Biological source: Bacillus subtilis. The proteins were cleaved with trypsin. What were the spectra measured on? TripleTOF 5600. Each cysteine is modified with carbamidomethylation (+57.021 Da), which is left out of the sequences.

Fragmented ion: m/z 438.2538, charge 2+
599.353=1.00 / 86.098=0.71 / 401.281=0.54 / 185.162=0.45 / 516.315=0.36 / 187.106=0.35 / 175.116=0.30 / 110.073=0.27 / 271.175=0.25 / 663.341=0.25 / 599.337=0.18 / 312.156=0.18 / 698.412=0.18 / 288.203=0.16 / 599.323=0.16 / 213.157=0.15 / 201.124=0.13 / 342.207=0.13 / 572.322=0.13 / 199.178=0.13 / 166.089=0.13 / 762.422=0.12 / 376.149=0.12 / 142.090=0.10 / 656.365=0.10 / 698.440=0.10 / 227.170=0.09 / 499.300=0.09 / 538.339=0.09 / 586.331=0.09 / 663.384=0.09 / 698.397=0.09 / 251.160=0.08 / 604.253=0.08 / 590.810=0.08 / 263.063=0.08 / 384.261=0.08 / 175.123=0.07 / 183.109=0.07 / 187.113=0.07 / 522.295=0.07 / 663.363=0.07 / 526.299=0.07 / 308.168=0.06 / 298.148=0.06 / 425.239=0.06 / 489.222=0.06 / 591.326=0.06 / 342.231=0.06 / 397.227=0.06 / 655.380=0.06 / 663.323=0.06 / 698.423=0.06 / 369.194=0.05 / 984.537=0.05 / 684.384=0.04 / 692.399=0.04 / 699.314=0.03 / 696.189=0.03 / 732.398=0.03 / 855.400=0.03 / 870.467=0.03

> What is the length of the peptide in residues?
Residue count: 7.

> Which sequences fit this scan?
LVM(ox)DLIR
Confidence in the match: 99%

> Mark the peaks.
{"86.098": "imm. L/I", "175.116": "y1", "185.162": "a2", "213.157": "b2", "271.175": "y2-17", "288.203": "y2", "376.149": "internal-M(ox)DL", "384.261": "y3-17", "401.281": "y3", "516.315": "y4", "663.341": "y5", "698.412": "y6-64", "762.422": "y6"}

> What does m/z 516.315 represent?
m/z 516.315 is due to y4, that is, the last 4 residues (DLIR), charge 1+.